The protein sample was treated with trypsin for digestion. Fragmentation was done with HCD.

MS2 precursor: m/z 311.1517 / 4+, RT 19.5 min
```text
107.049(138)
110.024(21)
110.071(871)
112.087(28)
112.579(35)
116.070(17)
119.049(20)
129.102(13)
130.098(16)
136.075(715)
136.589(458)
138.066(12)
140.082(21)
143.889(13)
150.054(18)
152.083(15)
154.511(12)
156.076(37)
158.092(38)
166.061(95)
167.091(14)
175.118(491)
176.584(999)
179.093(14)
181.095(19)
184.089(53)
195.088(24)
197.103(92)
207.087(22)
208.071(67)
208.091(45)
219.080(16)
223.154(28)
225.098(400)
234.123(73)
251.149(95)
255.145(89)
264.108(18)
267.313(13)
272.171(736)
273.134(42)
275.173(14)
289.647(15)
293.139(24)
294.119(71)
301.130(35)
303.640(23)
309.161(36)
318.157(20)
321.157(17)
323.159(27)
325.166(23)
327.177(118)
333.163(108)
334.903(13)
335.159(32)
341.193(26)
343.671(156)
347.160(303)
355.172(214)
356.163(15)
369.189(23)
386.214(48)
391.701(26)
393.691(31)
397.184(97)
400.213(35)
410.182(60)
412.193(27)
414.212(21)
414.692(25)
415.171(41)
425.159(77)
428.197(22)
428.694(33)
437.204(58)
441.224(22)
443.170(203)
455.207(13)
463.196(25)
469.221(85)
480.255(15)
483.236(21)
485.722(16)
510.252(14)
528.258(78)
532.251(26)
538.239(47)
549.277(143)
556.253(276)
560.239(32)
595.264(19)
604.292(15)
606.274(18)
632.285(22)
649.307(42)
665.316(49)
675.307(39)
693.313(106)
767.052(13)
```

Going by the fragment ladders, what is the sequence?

The neutral mass of the precursor (m/z 311.1517, 4+) is 1240.578 Da.

For the y series, read from the C-terminus and start from water plus a proton (19.018):
y1 175.118: +156.100 = R
y2 272.171: +97.053 = P
y3 386.214: +114.043 = N
y4 549.277: +163.063 = Y
End of the y ladder to MH+: 692.31 = residues left unassigned

b series read N-terminus first; origin at a proton (1.007):
b2 225.098: +224.091 = tentatively H + S, order unknown
b4 443.170: +218.072 = tentatively A + M(+15.99), or M + S, order unknown
b5 556.253: +113.083 = L/I
b6 693.313: +137.060 = H

These singly charged ions give only part of the sequence: [gap 224.091][gap 218.072]LHYNPR. Mass does not tell L from I, so L stands for either.

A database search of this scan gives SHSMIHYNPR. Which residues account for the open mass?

224.091 Da is SH, whose residues add up to 224.091.
218.072 Da is SM, whose residues add up to 218.073.
Whole peptide: calculated 1240.577 Da, measured 1240.578.

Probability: 99%
Fragment ions: imm(H) at 110.071 | imm(R-NH3) at 112.087 | imm(Y) at 136.075 | y2++ at 136.589 | y1-NH3+ at 158.092 | y1+ at 175.118 | a2+ at 197.103 | b2-H2O+ at 207.087 | internal SM at 219.080 | internal IH-CO at 223.154 | b2+ at 225.098 | internal IH at 251.149 | y2-NH3+ at 255.145 | y2+ at 272.171 | internal HY-CO at 273.134 | b3-H2O+ at 294.119 | internal HY at 301.130 | y5-NH3++ at 335.159 | y5++ at 343.671 | b6++ at 347.160 | y3-NH3+ at 369.189 | y3+ at 386.214 | y6-NH3++ at 391.701 | y6++ at 400.213 | internal IHY at 414.212 | internal HYN at 415.171 | b4-H2O+ at 425.159 | b7++ at 428.694 | b4+ at 443.170 | internal HSMI at 469.221 | a5+ at 528.258 | y4-NH3+ at 532.251 | b5-H2O+ at 538.239 | y4+ at 549.277 | b5+ at 556.253 | a6+ at 665.316 | b6-H2O+ at 675.307 | b6+ at 693.313